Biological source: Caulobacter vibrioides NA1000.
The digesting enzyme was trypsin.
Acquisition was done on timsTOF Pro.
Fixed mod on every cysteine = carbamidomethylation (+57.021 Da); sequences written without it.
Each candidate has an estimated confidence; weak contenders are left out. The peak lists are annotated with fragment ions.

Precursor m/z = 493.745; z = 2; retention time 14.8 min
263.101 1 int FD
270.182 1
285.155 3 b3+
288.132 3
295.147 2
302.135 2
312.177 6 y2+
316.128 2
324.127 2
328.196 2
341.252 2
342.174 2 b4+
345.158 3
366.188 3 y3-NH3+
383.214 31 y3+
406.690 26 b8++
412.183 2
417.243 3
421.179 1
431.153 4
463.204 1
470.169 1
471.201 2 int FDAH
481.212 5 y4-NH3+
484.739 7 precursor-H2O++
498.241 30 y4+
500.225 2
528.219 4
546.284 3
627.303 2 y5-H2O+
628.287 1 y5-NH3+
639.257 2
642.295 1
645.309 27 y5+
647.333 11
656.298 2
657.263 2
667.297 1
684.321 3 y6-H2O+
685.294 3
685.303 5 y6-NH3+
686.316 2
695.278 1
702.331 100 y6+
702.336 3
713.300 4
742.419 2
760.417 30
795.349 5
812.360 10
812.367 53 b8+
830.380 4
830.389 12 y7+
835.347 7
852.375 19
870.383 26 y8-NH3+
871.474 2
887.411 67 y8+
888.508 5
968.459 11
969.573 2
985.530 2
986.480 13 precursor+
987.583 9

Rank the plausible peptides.
VGQGFDAHR (99%)
Another precursor seems to contribute: VKLTEAQAK (2+, m/z 494.30): b3+ 341.252, y4+ 417.243, y5+ 546.284, y6+ 647.333, y7+ 760.417, y8+ 888.508